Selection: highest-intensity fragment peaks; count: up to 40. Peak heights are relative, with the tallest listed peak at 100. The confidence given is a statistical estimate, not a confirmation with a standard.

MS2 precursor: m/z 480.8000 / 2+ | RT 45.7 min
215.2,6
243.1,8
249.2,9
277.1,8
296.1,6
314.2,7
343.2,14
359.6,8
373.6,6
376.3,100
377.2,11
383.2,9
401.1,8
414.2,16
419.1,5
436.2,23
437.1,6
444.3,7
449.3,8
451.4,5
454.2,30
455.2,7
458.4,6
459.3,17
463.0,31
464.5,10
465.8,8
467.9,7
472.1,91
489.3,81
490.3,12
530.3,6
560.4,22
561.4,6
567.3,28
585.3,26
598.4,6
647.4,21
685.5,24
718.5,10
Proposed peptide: ELASALK[+229.1629] (0.98)
Chemical formula: C40[13C]4H78N9[15N]O13 | Precursor error: +0.0 ppm | Matched intensity: 68% | Bond coverage: 5 of 6 | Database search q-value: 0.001 | Neutral mass: 959.585 Da | Order not fixed by the main ion series: E1-L2
Annotation: 215.2 a2+ | 243.1 b2+ | 296.1 b3-H2O+ | 314.2 b3+ | 376.3 y1+ | 377.2 y1+ isotope | 383.2 b4-H2O+ | 401.1 b4+ | 444.3 a5+ | 454.2 b5-H2O+ | 472.1 precursor-H2O++ | 489.3 y2+ | 490.3 y2+ isotope | 560.4 y3+ | 561.4 y3+ isotope | 567.3 b6-H2O+ | 585.3 b6+ | 647.4 y4+ | 718.5 y5+

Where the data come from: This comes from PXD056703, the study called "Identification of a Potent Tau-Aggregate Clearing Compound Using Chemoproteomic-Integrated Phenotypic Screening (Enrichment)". This sample is of Homo sapiens origin. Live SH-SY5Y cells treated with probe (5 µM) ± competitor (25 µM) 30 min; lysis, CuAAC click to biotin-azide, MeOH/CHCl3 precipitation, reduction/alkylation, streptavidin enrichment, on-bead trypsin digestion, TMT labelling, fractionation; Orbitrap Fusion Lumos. The sample: strain: SH-SY5Y; material: cell lysate; extract: streptavidin enrichment of probe-labelled proteins. Enzymatic digestion was performed using trypsin. Tandem mass spectra were obtained on Orbitrap Fusion Lumos by means of CID fragmentation. MS2 resolution: low (0.5 m/z tolerance).